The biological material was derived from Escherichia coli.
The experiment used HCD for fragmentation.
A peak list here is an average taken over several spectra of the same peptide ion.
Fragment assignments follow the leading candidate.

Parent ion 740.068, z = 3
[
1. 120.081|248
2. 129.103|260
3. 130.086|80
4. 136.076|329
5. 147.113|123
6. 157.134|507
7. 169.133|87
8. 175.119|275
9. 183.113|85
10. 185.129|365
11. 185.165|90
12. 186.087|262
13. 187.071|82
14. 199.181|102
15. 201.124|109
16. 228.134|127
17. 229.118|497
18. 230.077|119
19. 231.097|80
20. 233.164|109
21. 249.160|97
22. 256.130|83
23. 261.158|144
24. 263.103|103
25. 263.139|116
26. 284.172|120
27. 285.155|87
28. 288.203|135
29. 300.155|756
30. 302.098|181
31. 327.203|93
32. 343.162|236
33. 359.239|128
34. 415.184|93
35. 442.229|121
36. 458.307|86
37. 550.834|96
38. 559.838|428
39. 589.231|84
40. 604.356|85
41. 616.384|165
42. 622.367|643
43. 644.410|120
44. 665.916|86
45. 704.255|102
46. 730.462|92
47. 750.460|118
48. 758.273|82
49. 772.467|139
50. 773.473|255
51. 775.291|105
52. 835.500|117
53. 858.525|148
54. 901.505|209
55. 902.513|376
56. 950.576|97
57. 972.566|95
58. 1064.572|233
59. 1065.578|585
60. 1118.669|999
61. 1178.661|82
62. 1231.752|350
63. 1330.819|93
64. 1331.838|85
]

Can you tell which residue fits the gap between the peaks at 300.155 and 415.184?
Peak-to-peak difference 115.029; matches aspartate (D), residue mass 115.027.

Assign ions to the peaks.
147.113 is y1 +K | 284.172 is y2 +H | 622.367 is y5 +PLQ | 750.460 is y6 +K | 950.576 is y8 +SL | 1118.669 is y10 +PA | 559.838 is y10^2 | 1231.752 is y11 +L | 616.384 is y11^2 | 1330.819 is y12 +V | 665.916 is y12^2 | 902.513 is y16^2 | 185.129 is b2 +IA | 300.155 is b3 +D | 415.184 is b4 +D | 775.291 is b7 +MDN | 129.103 is y1-H2O | 130.086 is y1-NH3 | 550.834 is y10-H2O^2 | 758.273 is b7-NH3 | 157.134 is a2 | 183.113 is int SL-H2O | 187.071 is int AD | 201.124 is int SL | 228.134 is int NL | 230.077 is int DN | 256.130 is int PAS | 302.098 is int ADD | 327.203 is int NLV | 343.162 is int DNL | 442.229 is int DNLV | 1331.838 is y12 isotope

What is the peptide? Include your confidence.
IADDMDNLVLPASLKPLQHK
How sure: confident

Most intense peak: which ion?
The ion observed at m/z 1118.669 is y10. It represents the last 10 residues (PASLKPLQHK), charge 1+.

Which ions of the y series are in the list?
y1, y2, y5, y6, y8, y10, y11, y12 and y16.